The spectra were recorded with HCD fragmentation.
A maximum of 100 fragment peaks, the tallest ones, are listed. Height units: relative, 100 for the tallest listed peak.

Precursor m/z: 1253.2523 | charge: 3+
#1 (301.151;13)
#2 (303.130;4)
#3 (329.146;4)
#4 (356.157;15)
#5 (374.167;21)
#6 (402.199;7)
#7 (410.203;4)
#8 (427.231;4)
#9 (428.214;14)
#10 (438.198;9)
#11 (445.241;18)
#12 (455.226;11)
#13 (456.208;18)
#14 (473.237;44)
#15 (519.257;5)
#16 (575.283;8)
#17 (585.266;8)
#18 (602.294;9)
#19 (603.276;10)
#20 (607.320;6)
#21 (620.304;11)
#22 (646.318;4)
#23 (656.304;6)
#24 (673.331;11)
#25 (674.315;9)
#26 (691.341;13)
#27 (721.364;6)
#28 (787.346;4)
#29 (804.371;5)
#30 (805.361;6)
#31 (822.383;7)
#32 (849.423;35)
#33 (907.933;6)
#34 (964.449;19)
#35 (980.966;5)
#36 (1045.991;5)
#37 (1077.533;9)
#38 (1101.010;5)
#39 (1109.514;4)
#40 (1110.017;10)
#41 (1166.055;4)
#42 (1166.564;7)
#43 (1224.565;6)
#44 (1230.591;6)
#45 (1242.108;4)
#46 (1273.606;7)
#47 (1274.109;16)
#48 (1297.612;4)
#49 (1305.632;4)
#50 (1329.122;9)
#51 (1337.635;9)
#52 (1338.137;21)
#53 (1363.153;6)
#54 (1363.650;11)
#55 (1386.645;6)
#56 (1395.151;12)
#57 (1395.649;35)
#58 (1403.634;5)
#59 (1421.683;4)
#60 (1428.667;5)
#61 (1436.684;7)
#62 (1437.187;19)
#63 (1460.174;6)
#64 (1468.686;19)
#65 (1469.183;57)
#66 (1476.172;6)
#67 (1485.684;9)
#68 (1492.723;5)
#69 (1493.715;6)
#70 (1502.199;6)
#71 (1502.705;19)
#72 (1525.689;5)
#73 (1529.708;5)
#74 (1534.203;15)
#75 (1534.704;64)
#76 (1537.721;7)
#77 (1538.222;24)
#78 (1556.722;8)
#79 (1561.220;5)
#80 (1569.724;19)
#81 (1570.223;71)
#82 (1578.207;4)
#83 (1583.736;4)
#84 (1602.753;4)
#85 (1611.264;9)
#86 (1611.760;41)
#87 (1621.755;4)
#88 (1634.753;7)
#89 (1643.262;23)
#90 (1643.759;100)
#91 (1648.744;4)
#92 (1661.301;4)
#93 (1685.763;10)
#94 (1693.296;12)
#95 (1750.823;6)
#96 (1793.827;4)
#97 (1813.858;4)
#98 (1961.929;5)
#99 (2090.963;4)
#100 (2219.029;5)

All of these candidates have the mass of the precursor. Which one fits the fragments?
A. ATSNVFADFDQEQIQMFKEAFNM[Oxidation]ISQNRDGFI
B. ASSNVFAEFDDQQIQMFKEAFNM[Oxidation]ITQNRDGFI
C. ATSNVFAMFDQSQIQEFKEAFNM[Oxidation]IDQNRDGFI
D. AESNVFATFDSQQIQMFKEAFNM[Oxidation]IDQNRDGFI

ATSNVFAMFDQSQIQEFKEAFNM[Oxidation]IDQNRDGFI, candidate C. Series b and y, matched ions: 11 for A, 3 for B, 25 for C and 11 for D.

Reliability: 99%
What each peak is:
int. SNV 301.151
int. TSN 303.130
b4-H2O 356.157
b4 374.167
int. TSNV 402.199
a5 445.241
b5-H2O 455.226
b5-NH3 456.208
b5 473.237
b6-H2O 602.294
b6-NH3 603.276
y5 607.320
b6 620.304
b7-H2O 673.331
b7-NH3 674.315
b7 691.341
y6 721.364
b8-H2O 804.371
b8-NH3 805.361
b8 822.383
y7 849.423
y8 964.449
y16²⁺ 980.966
y9 1077.533
y18-NH3²⁺ 1101.010
y18²⁺ 1109.514
y18²⁺ 13C 1110.017
y19²⁺ 1166.055
y19²⁺ 13C 1166.564
y10 1224.565
y21²⁺ 1273.606
y21²⁺ 13C 1274.109
y22-CH4SO²⁺ 1305.632
y22-NH3²⁺ 1329.122
y22²⁺ 1337.635
y22²⁺ 13C 1338.137
y23-CH4SO²⁺ 1363.153
y23-CH4SO²⁺ 13C 1363.650
y23-NH3²⁺ 1386.645
y23²⁺ 1395.151
y23²⁺ 13C 1395.649
y12-CH4SO 1421.683
y24-CH4SO²⁺ 1436.684
y24-CH4SO²⁺ 13C 1437.187
y24-NH3²⁺ 1460.174
y24²⁺ 1468.686
y24²⁺ 13C 1469.183
y12 1485.684
y13-CH4SO 1492.723
y13-CH4SO 13C 1493.715
y25-CH4SO²⁺ 1502.199
y25-CH4SO²⁺ 13C 1502.705
y25-NH3²⁺ 1525.689
y25²⁺ 1534.203
y26-CH4SO²⁺ 1537.721
y13 1556.722
y26-NH3²⁺ 1561.220
y26²⁺ 1569.724
y27-CH4SO²⁺ 1611.264
y14-CH4SO 1621.755
y27-NH3²⁺ 1634.753
y27²⁺ 1643.262
y14 1685.763
y15 1813.858